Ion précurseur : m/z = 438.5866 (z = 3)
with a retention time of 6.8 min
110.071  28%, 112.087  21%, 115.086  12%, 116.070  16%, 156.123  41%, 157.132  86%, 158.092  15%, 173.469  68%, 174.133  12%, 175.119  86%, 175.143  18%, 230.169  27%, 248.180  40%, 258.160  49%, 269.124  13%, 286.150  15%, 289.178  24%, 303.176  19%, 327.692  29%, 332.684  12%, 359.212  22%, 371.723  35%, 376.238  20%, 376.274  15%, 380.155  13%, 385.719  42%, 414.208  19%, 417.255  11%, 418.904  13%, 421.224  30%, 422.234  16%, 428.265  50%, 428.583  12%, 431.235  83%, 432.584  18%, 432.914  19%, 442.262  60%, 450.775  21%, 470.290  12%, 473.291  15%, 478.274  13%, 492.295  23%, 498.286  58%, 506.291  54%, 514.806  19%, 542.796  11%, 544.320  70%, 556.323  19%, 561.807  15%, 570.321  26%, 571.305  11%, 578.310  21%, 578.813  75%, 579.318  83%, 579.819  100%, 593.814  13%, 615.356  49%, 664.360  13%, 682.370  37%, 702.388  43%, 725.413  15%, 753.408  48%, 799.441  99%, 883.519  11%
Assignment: (+229.16)-ERPSAIQQR (prob. 0.99)
Molecular formula: C52[13C]4H97N18[15N]O17
Mass error: -2.6 ppm
Share of listed intensity explained: 49%
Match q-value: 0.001
Source protein: ATP-dependent RNA helicase eIF4A (CTHT_0067210, G0SGQ7)
Measured neutral mass: 1312.738 Da
Cleavage: one end was not made by the enzyme
Order taken from the database: none
Peak labels:
110.071  28% = unknown, 112.087  21% = imm(R-NH3), 115.086  12% = unknown, 116.070  16% = unknown, 156.123  41% = unknown, 157.132  86% = unknown, 158.092  15% = y1-NH3, 173.469  68% = unknown, 174.133  12% = unknown, 175.119  86% = y1, 175.143  18% = unknown, 230.169  27% = whole tag, 248.180  40% = unknown, 258.160  49% = b2 2+, 269.124  13% = unknown, 286.150  15% = y2-NH3, 289.178  24% = unknown, 303.176  19% = y2, 327.692  29% = unknown, 332.684  12% = unknown, 359.212  22% = b1, 371.723  35% = unknown, 376.238  20% = unknown, 376.274  15% = unknown, 380.155  13% = unknown, 385.719  42% = b5 2+, 414.208  19% = y3-NH3, 417.255  11% = unknown, 418.904  13% = unknown, 421.224  30% = unknown, 422.234  16% = unknown, 428.265  50% = unknown, 428.583  12% = unknown, 431.235  83% = y3, 432.584  18% = p-H2O 3+, 432.914  19% = p-NH3 3+, 442.262  60% = b6 2+, 450.775  21% = unknown, 470.290  12% = unknown, 473.291  15% = unknown, 478.274  13% = y8 2+, 492.295  23% = unknown, 498.286  58% = b2-NH3, 506.291  54% = b7 2+, 514.806  19% = unknown, 542.796  11% = unknown, 544.320  70% = y4, 556.323  19% = unknown, 561.807  15% = b8-NH3 2+, 570.321  26% = b8 2+, 571.305  11% = unknown, 578.310  21% = unknown, 578.813  75% = unknown, 579.318  83% = unknown, 579.819  100% = unknown, 593.814  13% = unknown, 615.356  49% = y5, 664.360  13% = unknown, 682.370  37% = b4-NH3, 702.388  43% = y6, 725.413  15% = unknown, 753.408  48% = b5-NH3, 799.441  99% = y7, 883.519  11% = b6

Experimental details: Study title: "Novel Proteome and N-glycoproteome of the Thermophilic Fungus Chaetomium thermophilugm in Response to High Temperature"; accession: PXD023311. The sample material stems from Thermochaetoides thermophila. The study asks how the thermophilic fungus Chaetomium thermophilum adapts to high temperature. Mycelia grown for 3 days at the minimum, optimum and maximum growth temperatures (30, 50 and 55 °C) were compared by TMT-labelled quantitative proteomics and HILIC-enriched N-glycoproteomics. Sample details: strain: CGMCC 3.17990; material: mycelium; medium: CCM medium; time: 3 days growth; temperature: 30, 50 and 55 °C mixed in one TMT set; fraction: 3. Cleaved with trypsin. Fragmentation by HCD; spectra measured on Q Exactive Plus.